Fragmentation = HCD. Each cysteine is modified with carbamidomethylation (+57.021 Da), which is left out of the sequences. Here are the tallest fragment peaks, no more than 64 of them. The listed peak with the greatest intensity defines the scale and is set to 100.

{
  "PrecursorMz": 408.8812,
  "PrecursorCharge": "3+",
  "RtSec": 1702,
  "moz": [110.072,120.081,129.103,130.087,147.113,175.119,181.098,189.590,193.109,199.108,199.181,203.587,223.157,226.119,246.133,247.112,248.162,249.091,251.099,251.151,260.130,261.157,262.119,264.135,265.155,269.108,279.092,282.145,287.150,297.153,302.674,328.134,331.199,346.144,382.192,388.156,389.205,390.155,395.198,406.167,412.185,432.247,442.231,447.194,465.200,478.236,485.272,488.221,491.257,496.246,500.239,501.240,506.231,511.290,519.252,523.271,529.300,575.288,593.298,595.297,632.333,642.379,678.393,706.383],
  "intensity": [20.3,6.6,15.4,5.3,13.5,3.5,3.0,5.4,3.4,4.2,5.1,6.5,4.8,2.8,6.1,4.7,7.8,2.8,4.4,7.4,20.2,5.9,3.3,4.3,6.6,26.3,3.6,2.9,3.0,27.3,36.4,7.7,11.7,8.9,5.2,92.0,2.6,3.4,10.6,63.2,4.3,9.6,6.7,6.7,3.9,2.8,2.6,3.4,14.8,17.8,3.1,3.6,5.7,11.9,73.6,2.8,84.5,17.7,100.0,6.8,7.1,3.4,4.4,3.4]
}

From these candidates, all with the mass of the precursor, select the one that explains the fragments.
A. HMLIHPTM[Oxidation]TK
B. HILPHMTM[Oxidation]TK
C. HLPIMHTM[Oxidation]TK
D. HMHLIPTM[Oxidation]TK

D, sequence HMHLIPTM[Oxidation]TK. Count of matched b and y ions: 9 for A, 5 for B, 5 for C and 13 for D.

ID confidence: firm
Labelled peaks:
y5 593.298
b3-18 388.156
y5-64 529.300
b4 519.252
b3 406.167
y5^2 297.153
b2 269.108
immonium H 110.072
b4^2 260.130
y4 496.246
y5-18 575.288
y1-18 129.103
a4 491.257
y1 147.113
y3-64 331.199
y3 395.198
y4-64 432.247
internal PTM[Oxidation] 346.144
y2 248.162
internal PTM[Oxidation]-18 328.134
internal HL 251.151
b5 632.333
internal PTM[Oxidation]T 447.194
y5-64^2 265.155
b3^2 203.587
y3-17^2 189.590
y1-17 130.087
internal MHL 382.192
internal HL-28 223.157
b2-18 251.099
internal PT 199.108
b4-18 501.240
y6 706.383
internal PT-18 181.098
internal TM[Oxidation] 249.091
y4-18 478.236